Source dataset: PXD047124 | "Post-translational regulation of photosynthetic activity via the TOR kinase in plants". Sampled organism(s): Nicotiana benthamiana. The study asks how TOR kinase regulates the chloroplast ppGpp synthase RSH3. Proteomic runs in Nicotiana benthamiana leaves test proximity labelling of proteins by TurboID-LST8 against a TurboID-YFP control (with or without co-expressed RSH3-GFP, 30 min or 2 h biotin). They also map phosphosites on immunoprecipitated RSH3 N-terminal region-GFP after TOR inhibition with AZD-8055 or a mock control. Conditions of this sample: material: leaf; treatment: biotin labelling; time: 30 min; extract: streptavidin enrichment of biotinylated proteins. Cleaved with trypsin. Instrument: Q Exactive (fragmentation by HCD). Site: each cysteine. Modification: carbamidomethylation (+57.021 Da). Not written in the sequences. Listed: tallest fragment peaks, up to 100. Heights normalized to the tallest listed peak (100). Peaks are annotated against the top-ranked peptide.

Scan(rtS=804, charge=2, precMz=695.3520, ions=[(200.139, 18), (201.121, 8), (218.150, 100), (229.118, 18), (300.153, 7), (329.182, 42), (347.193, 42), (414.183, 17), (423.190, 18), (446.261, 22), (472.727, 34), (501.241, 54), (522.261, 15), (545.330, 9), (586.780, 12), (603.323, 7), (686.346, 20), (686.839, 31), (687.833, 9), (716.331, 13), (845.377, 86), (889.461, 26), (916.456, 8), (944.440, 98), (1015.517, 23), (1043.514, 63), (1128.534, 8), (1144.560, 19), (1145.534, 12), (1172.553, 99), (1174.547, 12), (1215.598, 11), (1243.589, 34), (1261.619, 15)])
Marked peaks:
200.139 → y2-H2O
201.121 → y2-NH3
218.150 → y2
229.118 → EV internal
300.153 → VEA internal
329.182 → y3-H2O
347.193 → y3
414.183 → b8-H2O++
423.190 → b8++
446.261 → y4
472.727 → b9++
501.241 → b4
522.261 → b10++
545.330 → y5
586.780 → b11++
686.346 → precursor-H2O++
686.839 → precursor-NH3++
716.331 → b7
845.377 → b8
889.461 → y9
944.440 → b9
1015.517 → a10
1043.514 → b10
1144.560 → a11
1172.553 → b11
1215.598 → a12
1243.589 → b12
Suggested sequence: RTQDGGTEVVEAK (confident)
PTMs: none; Chemical formula: C56H96N18O23; Precursor error: -0.1 ppm; Matched intensity: 93%; Bonds covered: 7 of 12; Precursor neutral mass: 1388.689 Da; Order not fixed by the main ion series: R1-D4, G5-T7